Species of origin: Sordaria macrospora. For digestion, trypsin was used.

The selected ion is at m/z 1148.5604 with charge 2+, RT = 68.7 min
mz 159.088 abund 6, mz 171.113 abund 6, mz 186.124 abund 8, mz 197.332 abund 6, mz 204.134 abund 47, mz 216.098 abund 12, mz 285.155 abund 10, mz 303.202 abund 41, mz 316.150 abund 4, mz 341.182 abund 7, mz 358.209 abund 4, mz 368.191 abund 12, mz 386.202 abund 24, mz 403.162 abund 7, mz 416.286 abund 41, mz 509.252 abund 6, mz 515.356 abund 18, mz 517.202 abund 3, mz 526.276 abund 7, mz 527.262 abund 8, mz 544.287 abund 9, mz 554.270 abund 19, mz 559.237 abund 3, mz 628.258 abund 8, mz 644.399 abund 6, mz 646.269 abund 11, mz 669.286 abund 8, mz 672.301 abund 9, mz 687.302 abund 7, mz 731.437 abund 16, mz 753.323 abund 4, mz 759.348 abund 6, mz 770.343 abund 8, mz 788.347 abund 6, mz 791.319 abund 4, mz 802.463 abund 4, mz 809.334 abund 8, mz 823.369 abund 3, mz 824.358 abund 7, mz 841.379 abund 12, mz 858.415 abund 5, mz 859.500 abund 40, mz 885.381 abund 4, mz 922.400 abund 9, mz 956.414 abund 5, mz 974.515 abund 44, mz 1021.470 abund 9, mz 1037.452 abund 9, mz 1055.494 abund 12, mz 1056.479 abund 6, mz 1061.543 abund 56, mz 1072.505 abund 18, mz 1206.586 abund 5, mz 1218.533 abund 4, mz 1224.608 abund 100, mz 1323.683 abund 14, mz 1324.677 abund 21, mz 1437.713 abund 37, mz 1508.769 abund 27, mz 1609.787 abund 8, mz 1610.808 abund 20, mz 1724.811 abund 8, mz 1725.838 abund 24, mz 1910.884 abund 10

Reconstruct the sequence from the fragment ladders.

Precursor m/z 1148.5604, charge 2+, neutral mass 2295.106 Da.

The y ions, taken from the C-terminus, build up from water plus a proton (19.018):
y2 204.134: +185.116 = perhaps G + K (order unknown)
y3 303.202: +99.068 = V
y4 416.286: +113.084 = L/I
y5 515.356: +99.070 = V
y6 644.399: +129.043 = E
y7 731.437: +87.038 = S
y8 802.463: +71.026 = A
y9 859.500: +57.037 = G
y10 974.515: +115.015 = possibly D
y11 1061.543: +87.028 = S
y12 1224.608: +163.065 = Y
y13 1323.683: +99.075 = V
y14 1437.713: +114.030 = N
y15 1508.769: +71.056 = A
Remainder from the last y ion to MH+: 787.34 = a gap (residues unknown)

b series, read from the N-terminus, starting from a proton (1.007):
b2 171.113: +170.106 = perhaps A + V, or G + L/I (order unknown)
b3 285.155: +114.042 = N
b4 386.202: +101.047 = T
b6 687.302: +301.100 = perhaps D + W (order unknown)
b7 788.347: +101.045 = T
b(n) 1072.505: +284.158 = perhaps Q + R (order unknown)

What the steps support is [170.106]NT[301.100]TANVYS[115.015]GASEVLV[185.116]; they leave the rest open. Leu and Ile weigh the same, so both are written L.

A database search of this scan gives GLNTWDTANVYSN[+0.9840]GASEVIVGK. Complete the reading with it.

GL accounts for the 170.106 gap (calc. 170.106).
WD accounts for the 301.100 gap (calc. 301.106).
N[+0.9840] accounts for the 115.015 gap (calc. 115.027).
GK accounts for the 185.116 gap (calc. 185.116).
Whole peptide: calculated 2295.102 Da, measured 2295.106.

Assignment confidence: 0.99
Marked peaks: 204.13: y2, 303.20: y3, 416.29: y4, 515.36: y5, 644.40: y6, 731.44: y7, 802.46: y8, 859.50: y9, 974.52: y10, 1061.54: y11, 1224.61: y12, 1323.68: y13, 1437.71: y14, 1508.77: y15, 1609.79: y16, 1724.81: y17, 1910.88: y18, 171.11: b2, 285.16: b3, 386.20: b4, 687.30: b6, 788.35: b7, 1072.51: b10, 186.12: y2-H2O, 1206.59: y12-H2O, 368.19: b4-H2O, 554.27: b5-H2O, 669.29: b6-H2O, 770.34: b7-H2O, 841.38: b8-H2O, 956.41: b9-NH3, 1055.49: b10-NH3, 1218.53: b11-NH3, 358.21: a4, 216.10: int. NT, 316.15: int. SEV, 403.16: int. TWD, 517.20: int. NTWD, 1324.68: y13 13C